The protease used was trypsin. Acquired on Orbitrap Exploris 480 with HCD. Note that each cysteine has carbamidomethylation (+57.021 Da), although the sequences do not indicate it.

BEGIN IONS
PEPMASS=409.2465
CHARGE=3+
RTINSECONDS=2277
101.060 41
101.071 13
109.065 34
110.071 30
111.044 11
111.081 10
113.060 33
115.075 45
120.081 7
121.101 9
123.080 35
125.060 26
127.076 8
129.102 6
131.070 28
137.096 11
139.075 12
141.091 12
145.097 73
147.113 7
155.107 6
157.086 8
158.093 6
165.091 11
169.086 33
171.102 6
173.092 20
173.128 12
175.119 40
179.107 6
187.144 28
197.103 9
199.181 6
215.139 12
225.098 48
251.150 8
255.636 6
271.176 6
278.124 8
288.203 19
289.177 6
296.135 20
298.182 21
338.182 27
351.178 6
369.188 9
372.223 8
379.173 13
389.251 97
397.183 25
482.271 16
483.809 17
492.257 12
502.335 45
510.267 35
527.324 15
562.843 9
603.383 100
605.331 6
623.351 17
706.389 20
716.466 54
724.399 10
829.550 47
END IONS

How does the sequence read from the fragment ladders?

Precursor m/z 409.2465 at 3+ works out to 1224.718 Da neutral mass.

The y series goes from the C-terminus, and its starting value is water plus a proton (19.018):
y1 175.119: +156.101 = R
y2 288.203: +113.084 = L/I
y3 389.251: +101.048 = T
y4 502.335: +113.084 = L/I
y5 603.383: +101.048 = T
y6 716.466: +113.083 = L/I
y7 829.550: +113.084 = L/I
The whole peptide (MH+) lies 396.17 above the last y ion, matching residues left unassigned

Reading the b ions from the N-terminus, with a proton (1.007) as the start:
b2 173.092: +172.085 = a gap, perhaps A + T
b4 397.183: +224.091 = a gap, perhaps H + S
b5 510.267: +113.084 = L/I
b6 623.351: +113.084 = L/I
b7 724.399: +101.048 = T

From these steps alone: [gap 172.085][gap 224.091]LLTLTLR. Any L could be I.

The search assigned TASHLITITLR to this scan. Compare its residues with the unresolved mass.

The gap of 172.085 is TA, calculated 172.085.
The gap of 224.091 is SH, calculated 224.091.
Its calculated mass is 1224.719 Da, and the precursor gives 1224.718.

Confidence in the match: secure, 99%
Annotated peaks: 110.071 (imm H), 145.097 (a2), 158.093 (y1-NH3), 173.092 (b2), 175.119 (y1), 187.144 (int(IT-CO)), 197.103 (int(SH-CO)), 215.139 (int(IT)), 225.098 (int(SH)), 251.150 (int(HL)), 255.636 (b5^2), 271.176 (y2-NH3), 278.124 (int(ASH-H2O)), 288.203 (y2), 296.135 (int(ASH)), 338.182 (int(SHL)), 369.188 (a4), 372.223 (y3-NH3), 379.173 (b4-H2O), 389.251 (y3), 397.183 (b4), 482.271 (a5), 483.809 (y8^2), 492.257 (b5-H2O), 502.335 (y4), 510.267 (b5), 527.324 (y9^2), 562.843 (y10^2), 603.383 (y5), 623.351 (b6), 706.389 (b7-H2O), 716.466 (y6), 724.399 (b7), 829.550 (y7)